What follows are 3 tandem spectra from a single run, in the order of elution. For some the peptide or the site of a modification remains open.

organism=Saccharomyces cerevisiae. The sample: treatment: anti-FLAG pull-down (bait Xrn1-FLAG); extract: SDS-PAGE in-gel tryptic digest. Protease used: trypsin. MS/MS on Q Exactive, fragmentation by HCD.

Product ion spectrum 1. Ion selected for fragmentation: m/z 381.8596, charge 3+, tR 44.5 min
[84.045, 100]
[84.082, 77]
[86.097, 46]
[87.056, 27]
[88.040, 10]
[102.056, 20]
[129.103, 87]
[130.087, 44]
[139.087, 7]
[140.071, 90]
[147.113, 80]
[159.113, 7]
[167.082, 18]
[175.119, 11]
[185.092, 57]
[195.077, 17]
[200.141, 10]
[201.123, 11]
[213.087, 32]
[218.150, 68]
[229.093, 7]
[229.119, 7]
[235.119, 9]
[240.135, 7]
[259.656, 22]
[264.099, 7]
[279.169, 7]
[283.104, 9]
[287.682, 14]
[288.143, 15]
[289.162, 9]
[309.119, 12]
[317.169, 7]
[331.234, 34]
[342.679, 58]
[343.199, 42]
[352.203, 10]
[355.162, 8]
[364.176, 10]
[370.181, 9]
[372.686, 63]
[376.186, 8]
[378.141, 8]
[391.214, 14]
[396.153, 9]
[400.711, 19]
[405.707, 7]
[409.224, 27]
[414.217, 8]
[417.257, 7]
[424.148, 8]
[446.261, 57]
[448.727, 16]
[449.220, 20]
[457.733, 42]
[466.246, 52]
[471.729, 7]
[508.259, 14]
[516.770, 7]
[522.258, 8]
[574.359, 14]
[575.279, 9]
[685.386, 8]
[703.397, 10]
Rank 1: E[-18.0106]TNNEKDIAK, probability 0.50; ET[-18.0106]NNEKDIAK, probability 0.35
Annotated peaks for the leading candidate:
- 147.113: y1 +K
- 218.150: y2 +A
- 331.234: y3 +I
- 446.261: y4 +D
- 574.359: y5 +K
- 287.682: y5++
- 703.397: y6 +E
- 352.203: y6++
- 409.224: y7++ +N
- 466.246: y8++ +N
- 516.770: y9++ +T
- 213.087: b2 +E[-18.0106]T
- 129.103: y1-H2O
- 130.087: y1-NH3
- 200.141: y2-H2O
- 201.123: y2-NH3
- 279.169: y5-NH3++
- 685.386: y6-H2O
- 343.199: y6-H2O++
- 400.711: y7-NH3++
- 457.733: y8-NH3++
- 508.259: y9-NH3++
- 195.077: b2-H2O
- 309.119: b3-H2O
- 424.148: b4-NH3
- 84.045: a1
- 185.092: a2
- 376.186: precursor-NH3+++
- 229.093: int(NN)
- 229.119: int(DI)
- 84.082: Imm-K-NH3
- 86.097: Imm-L/I
- 87.056: Imm-N
- 88.040: Imm-D
- 102.056: Imm-E

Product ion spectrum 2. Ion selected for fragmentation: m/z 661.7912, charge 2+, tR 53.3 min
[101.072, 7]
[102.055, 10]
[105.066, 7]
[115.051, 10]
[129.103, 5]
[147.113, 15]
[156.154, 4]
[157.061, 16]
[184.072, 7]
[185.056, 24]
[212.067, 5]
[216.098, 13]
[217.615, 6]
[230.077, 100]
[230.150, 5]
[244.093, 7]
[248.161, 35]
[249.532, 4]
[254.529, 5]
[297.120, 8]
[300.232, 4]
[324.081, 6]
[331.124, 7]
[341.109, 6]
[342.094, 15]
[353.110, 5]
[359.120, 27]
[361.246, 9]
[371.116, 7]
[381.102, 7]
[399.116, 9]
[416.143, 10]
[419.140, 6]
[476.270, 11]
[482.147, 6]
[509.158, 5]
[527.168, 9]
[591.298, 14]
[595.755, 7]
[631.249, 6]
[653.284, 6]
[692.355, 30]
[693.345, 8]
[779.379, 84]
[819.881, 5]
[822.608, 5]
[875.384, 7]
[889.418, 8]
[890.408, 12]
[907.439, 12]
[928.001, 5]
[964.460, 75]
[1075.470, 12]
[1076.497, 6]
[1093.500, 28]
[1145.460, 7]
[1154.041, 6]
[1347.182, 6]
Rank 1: NN[+0.9840]EGQSTDDITK, probability 0.75; N[+0.9840]NEGQSTDDITK, probability 0.20
Annotated peaks for the leading candidate:
- 147.113: y1 +K
- 248.161: y2 +T
- 361.246: y3 +I
- 476.270: y4 +D
- 591.298: y5 +D
- 692.355: y6 +T
- 779.379: y7 +S
- 907.439: y8 +Q
- 964.460: y9 +G
- 1093.500: y10 +E
- 230.077: b2 +NN[+0.9840]
- 359.120: b3 +E
- 416.143: b4 +G
- 129.103: y1-H2O
- 230.150: y2-H2O
- 889.418: y8-H2O
- 890.408: y8-NH3
- 212.067: b2-H2O
- 341.109: b3-H2O
- 342.094: b3-NH3
- 399.116: b4-NH3
- 527.168: b5-NH3
- 331.124: a3
- 653.284: precursor-NH3++
- 216.098: int(QS)
- 419.140: int(STDD)
- 101.072: Imm-Q
- 102.055: Imm-E

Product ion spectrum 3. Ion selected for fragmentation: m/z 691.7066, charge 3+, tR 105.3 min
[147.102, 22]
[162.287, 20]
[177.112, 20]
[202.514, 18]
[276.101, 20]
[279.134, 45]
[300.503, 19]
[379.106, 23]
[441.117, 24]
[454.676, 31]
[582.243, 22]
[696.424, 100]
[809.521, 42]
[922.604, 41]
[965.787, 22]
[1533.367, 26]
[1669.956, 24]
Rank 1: C[+57.0215]ALDETAM[+15.9949]QIILPPLIEK with an M+2 precursor, probability 0.60
Annotated peaks:
- 696.424: y6
- 809.521: y7 +L
- 922.604: y8 +I